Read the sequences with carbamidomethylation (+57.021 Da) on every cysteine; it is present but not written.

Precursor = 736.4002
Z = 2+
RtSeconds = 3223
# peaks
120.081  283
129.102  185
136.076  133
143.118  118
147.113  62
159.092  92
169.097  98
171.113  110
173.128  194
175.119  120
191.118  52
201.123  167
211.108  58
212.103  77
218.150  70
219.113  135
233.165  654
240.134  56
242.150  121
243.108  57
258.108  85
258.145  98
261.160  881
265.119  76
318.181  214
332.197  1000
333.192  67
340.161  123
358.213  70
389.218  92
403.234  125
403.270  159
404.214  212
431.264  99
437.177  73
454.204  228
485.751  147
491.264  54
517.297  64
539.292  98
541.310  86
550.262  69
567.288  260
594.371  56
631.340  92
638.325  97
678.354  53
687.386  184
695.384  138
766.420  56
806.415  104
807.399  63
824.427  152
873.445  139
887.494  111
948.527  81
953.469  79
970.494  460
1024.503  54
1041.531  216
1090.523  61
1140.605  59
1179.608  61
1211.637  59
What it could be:
* LFAVAPNQNLKEQ: firm
Modifications: none; Chemical formula: C66H106N18O20; Mass error: +1.9 ppm; Intensity explained: 72%; Protein match: Collagen alpha-2(VI) chain (COL6A2, P12110); Precursor neutral mass: 1470.786 Da
Interpreted peaks: 120.08 [F immonium] | 143.12 [int(AV-CO)] | 169.10 [int(AP)] | 171.11 [int(AV)] | 191.12 [int(FA-CO)] | 212.10 [int(PN)] | 219.11 [int(FA)] | 233.17 [a2] | 240.13 [int(KE-H2O)] | 242.15 [int(AVA)] | 243.11 [int(NQ)] | 258.11 [y2-H2O] | 258.15 [int(KE)] | 261.16 [b2] | 318.18 [int(FAV)] | 332.20 [b3] | 340.16 [int(PNQ)] | 389.22 [int(FAVA)] | 403.27 [a4] | 404.21 [y3] | 431.26 [b4] | 454.20 [int(PNQN)] | 485.75 [y8 2+] | 517.30 [y4] | 567.29 [int(PNQNL)] | 631.34 [y5] | 695.38 [b7-H2O] | 824.43 [b8-NH3] | 873.45 [y7] | 953.47 [y8-NH3] | 970.49 [y8] | 1024.50 [y9-NH3] | 1041.53 [y9] | 1140.61 [y10] | 1211.64 [y11]

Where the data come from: The sample is from Homo sapiens. The sample: clinical group: histologically normal; time: adult; material: gallbladder; extract: basic reversed-phase peptide fractionation; method: basic reversed-phase fractionation, LTQ Orbitrap Elite; fraction: 21. Ions fragmented via HCD.